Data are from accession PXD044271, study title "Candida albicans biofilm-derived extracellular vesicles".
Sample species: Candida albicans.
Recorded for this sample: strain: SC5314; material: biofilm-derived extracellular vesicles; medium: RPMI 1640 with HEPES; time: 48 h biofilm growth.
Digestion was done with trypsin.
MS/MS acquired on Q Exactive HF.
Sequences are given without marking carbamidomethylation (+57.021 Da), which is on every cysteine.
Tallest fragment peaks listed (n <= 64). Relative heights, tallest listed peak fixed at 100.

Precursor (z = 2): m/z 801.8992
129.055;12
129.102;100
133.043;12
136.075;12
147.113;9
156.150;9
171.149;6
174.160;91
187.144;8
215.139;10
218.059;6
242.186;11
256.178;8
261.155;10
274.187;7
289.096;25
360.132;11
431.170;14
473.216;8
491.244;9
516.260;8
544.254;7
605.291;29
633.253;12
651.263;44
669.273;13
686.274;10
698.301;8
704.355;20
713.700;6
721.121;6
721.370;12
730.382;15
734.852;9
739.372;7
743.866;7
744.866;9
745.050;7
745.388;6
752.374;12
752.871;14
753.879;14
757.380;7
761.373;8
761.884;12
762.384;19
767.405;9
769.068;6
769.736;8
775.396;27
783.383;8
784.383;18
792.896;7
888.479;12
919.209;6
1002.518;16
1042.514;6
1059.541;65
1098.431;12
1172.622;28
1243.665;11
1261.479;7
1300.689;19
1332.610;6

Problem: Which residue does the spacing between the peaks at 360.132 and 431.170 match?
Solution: The residue mass of alanine (A) is 71.037, which matches the gap of 71.038.

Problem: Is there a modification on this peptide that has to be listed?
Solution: No, none.

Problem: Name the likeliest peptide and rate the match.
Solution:
* AACGALGNLAVNTENK, probability 0.99

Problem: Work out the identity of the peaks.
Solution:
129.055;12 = ?
129.102;100 = y1-H2O
133.043;12 = imm(C(cam))
136.075;12 = ?
147.113;9 = y1
156.150;9 = ?
171.149;6 = ?
174.160;91 = ?
187.144;8 = ?
215.139;10 = ?
218.059;6 = ?
242.186;11 = ?
256.178;8 = ?
261.155;10 = y2
274.187;7 = ?
289.096;25 = internal-ACG
360.132;11 = b4
431.170;14 = b5
473.216;8 = ?
491.244;9 = y4
516.260;8 = a6
544.254;7 = b6
605.291;29 = y5
633.253;12 = ?
651.263;44 = ?
669.273;13 = ?
686.274;10 = ?
698.301;8 = ?
704.355;20 = y6
713.700;6 = ?
721.121;6 = ?
721.370;12 = ?
730.382;15 = ?
734.852;9 = ?
739.372;7 = ?
743.866;7 = ?
744.866;9 = ?
745.050;7 = ?
745.388;6 = ?
752.374;12 = ?
752.871;14 = ?
753.879;14 = ?
757.380;7 = y7-H2O
761.373;8 = ?
761.884;12 = ?
762.384;19 = ?
767.405;9 = ?
769.068;6 = ?
769.736;8 = ?
775.396;27 = y7
783.383;8 = ?
784.383;18 = ?
792.896;7 = precursor-H2O++
888.479;12 = y8
919.209;6 = ?
1002.518;16 = y9
1042.514;6 = y10-NH3
1059.541;65 = y10
1098.431;12 = ?
1172.622;28 = y11
1243.665;11 = y12
1261.479;7 = ?
1300.689;19 = y13
1332.610;6 = ?

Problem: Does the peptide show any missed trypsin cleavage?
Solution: Count: 0.